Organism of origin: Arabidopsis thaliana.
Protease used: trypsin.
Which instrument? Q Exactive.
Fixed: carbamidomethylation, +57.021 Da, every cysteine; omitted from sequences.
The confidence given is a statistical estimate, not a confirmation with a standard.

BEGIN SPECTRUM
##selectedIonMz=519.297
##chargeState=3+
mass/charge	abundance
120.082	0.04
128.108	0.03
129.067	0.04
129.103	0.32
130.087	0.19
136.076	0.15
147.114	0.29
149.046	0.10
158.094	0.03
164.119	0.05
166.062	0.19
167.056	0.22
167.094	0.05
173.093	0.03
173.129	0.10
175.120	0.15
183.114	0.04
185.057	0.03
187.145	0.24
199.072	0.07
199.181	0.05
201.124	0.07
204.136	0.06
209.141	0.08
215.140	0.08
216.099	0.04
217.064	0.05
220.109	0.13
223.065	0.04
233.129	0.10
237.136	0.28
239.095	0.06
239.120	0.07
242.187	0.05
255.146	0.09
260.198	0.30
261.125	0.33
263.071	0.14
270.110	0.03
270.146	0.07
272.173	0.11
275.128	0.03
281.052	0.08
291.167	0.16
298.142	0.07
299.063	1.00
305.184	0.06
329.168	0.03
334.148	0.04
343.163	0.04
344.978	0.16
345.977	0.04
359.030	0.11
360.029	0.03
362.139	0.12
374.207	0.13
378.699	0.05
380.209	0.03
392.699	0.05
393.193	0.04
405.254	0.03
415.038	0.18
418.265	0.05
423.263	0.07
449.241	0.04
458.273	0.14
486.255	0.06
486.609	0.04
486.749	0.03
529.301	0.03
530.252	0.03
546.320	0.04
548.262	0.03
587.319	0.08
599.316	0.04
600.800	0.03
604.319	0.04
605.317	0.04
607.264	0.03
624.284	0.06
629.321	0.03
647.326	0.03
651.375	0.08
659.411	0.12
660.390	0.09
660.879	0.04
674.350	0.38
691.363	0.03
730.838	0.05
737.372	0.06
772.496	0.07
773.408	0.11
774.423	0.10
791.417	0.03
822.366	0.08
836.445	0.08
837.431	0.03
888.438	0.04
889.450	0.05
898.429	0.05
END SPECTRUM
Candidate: VHHTATHLLQSALK, confident
Molecular formula: C69H114N22O19; Theoretical neutral mass: 1554.8631 Da; Bonds covered: 8 of 13; Order not shown by the fragments: V1-H2, H3-T6, S11-A12
Fragment ions: [(129.103, "y1-H2O+"), (260.198, "y2+"), (147.114, "y1+"), (237.136, "b2+"), (130.087, "y1-NH3+"), (659.411, "y6+"), (209.141, "a2+"), (651.375, "y12-H2O++"), (772.496, "y7+"), (201.124, "y4-NH3++"), (392.699, "b7++"), (242.187, "y2-H2O+"), (418.265, "y4+"), (449.241, "b8++"), (546.320, "y5+"), (604.319, "b11-H2O++"), (529.301, "y5-NH3+"), (629.321, "b6-H2O+"), (647.326, "b6+")]